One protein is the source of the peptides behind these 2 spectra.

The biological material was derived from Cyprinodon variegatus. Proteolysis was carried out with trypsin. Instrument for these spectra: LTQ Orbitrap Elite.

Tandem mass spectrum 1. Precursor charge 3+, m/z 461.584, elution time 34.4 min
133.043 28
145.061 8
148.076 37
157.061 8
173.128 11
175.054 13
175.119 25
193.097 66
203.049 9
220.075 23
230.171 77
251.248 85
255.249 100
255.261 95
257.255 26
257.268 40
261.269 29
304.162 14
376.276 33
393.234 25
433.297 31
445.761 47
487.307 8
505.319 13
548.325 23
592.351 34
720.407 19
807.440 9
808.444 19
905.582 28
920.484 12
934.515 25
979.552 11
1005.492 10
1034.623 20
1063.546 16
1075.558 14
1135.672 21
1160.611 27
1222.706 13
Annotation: cleaved tag = 230.171; y_1 = 376.276; y_2 = 433.297; a_1 = 133.043; y_4 = 905.582; a_2 = 220.075; y_3 = 548.325; y_6 = 1135.672; y_5 = 1034.623; y_7 = 1222.706
Best candidate: C[Carbamidomethyl]STEK[TMT6plex]DGK[TMT6plex]
P(correct): 99%
Could also be: -

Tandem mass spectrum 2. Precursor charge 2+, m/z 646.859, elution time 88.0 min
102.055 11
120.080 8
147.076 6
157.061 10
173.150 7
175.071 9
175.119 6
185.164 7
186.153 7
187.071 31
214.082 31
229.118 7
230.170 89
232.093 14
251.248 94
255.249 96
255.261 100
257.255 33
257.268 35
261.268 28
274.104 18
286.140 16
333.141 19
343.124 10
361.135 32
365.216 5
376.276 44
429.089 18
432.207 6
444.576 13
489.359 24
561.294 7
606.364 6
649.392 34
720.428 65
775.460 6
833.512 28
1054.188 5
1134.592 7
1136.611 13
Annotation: cleaved tag = 230.170; y_4 = 720.428; y_1 = 376.276; y_3 = 649.392; b_4 = 361.135; b_3-H2O = 214.082; y_5 = 833.512; y_2 = 489.359; a_4 = 333.141; internal-SGE = 274.104; internal-GEV = 286.140; b_3 = 232.093; imm E = 102.055; b_4-H2O = 343.124; b_2-H2O = 157.061; b_2 = 175.071; a_2 = 147.076
Best candidate: SSGEVIAC[Carbamidomethyl]LK[TMT6plex]
P(correct): 99%
Could also be: -

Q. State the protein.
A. Histamine N-methyltransferase (A0A3Q2DCM0).

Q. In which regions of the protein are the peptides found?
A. SSGEVIACLK (200-209), CSTEKDGK (270-277).

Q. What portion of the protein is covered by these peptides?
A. Coverage by residue: 18 of 291 (6%).